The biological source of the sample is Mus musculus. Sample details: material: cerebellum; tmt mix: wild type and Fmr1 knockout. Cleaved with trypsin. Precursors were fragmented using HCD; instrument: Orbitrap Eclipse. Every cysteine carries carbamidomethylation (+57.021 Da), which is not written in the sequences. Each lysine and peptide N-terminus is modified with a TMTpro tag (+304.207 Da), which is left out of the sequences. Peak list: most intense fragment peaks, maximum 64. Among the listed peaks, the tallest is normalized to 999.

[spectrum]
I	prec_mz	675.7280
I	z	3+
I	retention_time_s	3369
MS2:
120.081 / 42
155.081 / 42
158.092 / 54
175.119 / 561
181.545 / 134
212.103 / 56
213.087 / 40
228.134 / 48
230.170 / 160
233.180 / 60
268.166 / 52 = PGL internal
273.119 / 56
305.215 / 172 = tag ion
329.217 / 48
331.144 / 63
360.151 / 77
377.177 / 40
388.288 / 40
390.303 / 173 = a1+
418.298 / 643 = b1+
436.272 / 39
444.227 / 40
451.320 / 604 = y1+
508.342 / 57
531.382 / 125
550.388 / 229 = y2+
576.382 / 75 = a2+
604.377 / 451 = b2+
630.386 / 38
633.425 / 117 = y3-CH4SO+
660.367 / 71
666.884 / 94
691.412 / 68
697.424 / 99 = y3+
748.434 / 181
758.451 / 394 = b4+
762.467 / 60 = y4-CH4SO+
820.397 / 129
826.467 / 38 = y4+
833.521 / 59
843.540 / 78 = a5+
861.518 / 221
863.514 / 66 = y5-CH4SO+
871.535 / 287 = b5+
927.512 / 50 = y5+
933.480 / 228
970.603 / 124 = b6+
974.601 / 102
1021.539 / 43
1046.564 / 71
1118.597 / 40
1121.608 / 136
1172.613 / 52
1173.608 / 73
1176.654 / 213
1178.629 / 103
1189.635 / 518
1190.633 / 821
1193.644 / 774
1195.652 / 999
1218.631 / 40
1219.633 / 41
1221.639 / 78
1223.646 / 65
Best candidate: LWPGLVQTEM[+15.9949]VK [confident]
Calculated mass: 2024.1626 Da | Mass error: -0.2 ppm | Matched intensity: 35% | Protein: Dehydrogenase/reductase SDR family member 1 (Dhrs1, Q99L04) | Observed mass: 2024.162 Da | Cleavage: one end was not made by the enzyme | Order not fixed by the main ion series: P3-G4